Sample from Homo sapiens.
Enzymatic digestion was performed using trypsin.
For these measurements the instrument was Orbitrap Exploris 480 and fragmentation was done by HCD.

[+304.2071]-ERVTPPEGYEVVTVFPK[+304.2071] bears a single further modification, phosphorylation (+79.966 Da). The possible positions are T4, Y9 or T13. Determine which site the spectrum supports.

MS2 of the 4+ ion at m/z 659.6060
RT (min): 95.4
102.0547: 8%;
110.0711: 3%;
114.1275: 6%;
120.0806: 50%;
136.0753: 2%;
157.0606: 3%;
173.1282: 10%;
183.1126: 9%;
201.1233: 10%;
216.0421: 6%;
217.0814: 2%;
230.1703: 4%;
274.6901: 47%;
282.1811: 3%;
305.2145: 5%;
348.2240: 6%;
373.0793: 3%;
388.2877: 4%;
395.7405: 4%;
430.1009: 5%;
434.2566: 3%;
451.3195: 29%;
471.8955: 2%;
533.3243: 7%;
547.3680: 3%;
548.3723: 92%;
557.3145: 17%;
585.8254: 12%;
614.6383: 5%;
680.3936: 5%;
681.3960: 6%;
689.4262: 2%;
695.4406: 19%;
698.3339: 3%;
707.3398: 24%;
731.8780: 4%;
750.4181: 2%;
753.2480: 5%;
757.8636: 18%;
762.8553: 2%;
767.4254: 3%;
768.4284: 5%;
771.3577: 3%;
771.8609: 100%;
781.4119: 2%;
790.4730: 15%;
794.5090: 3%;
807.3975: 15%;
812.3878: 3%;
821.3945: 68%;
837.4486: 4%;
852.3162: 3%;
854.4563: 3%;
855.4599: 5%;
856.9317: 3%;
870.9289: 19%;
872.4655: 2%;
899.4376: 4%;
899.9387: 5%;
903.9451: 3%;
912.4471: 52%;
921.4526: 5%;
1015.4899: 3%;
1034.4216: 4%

It sits on Y9: [+304.2071]-ERVTPPEGY[+79.9663]EVVTVFPK[+304.2071]. The modification must be on Y9, not on T13, to fit b9++ at 707.3398, b10++ at 771.8609 and b11++ at 821.3945. The ion evidence from b7++ at 557.3145, b8++ at 585.8254 and b4 at 790.4730 matches a modified Y9 and not a modification on T4.

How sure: 0.98
Peak assignments: b10++ (771.8609) | y2 (548.3723) | b11++ (821.3945) | b13-H2O++ (912.4471) | Imm-F (120.0806) | y2++ (274.6901) | y1 (451.3195) | b9++ (707.3398) | y3 (695.4406) | b12++ (870.9289) | b7++ (557.3145) | b4 (790.4730) | b8++ (585.8254) | internal-VT (201.1233) | internal-VT-CO (173.1282) | internal-VT-H2O (183.1126) | Imm-E (102.0547) | Imm-Y(ph) (216.0421) | y3++ (348.2240) | internal-PPEGY[+79.9663]E (753.2480) | b13++ (921.4526) | internal-EGY[+79.9663] (430.1009) | cleaved tag (305.2145) | b4++ (395.7405) | b11-H2O++ (812.3878) | b9-H2O++ (698.3339) | b1 (434.2566) | y4 (794.5090) | internal-Y[+79.9663]E (373.0793) | b3 (689.4262) | b10-H2O++ (762.8553) | Imm-Y (136.0753)